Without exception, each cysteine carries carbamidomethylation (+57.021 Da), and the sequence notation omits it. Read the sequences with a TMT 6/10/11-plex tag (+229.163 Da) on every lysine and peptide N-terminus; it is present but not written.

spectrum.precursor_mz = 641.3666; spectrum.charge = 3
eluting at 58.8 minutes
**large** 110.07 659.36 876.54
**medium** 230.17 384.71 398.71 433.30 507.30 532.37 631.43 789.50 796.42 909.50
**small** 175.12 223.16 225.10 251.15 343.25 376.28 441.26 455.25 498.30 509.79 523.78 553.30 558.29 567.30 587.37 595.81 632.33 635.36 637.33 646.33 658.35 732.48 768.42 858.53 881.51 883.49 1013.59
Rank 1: LSGGDHLHSGTVVGK, 0.99
Modifications: only the fixed ones
Calculated monoisotopic mass: 1921.0787 Da
Explained intensity: 91%
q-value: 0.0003
Protein's organism: Synechococcus elongatus
Order not fixed by the main ion series: S2-D5
Peak assignments:
* 110.07 = H immonium
* 223.16 = int HL-CO
* 225.10 = int HS
* 230.17 = whole tag
* 251.15 = int HL
* 343.25 = b1
* 376.28 = y1
* 398.71 = b6 2+
* 433.30 = y2
* 455.25 = b7 2+
* 498.30 = y8-H2O 2+
* 507.30 = y8 2+
* 523.78 = b8 2+
* 532.37 = y3
* 558.29 = b9-H2O 2+
* 567.30 = b9 2+
* 595.81 = b10 2+
* 631.43 = y4
* 635.36 = p-H2O 3+
* 637.33 = b11-H2O 2+
* 646.33 = b11 2+
* 659.36 = b5
* 732.48 = y5
* 768.42 = a6
* 789.50 = y6
* 796.42 = b6
* 858.53 = y7-H2O
* 876.54 = y7
* 881.51 = a7
* 909.50 = b7
* 1013.59 = y8

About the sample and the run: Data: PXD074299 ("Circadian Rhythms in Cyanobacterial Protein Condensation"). The biological material was derived from Synechococcus elongatus PCC 7942 = FACHB-805. The sample: strain: PCC 7942; time: dawn; extract: insoluble pellet fraction. The peptides come from proteins digested with trypsin. Fragmentation: HCD; instrument: Orbitrap Fusion Lumos.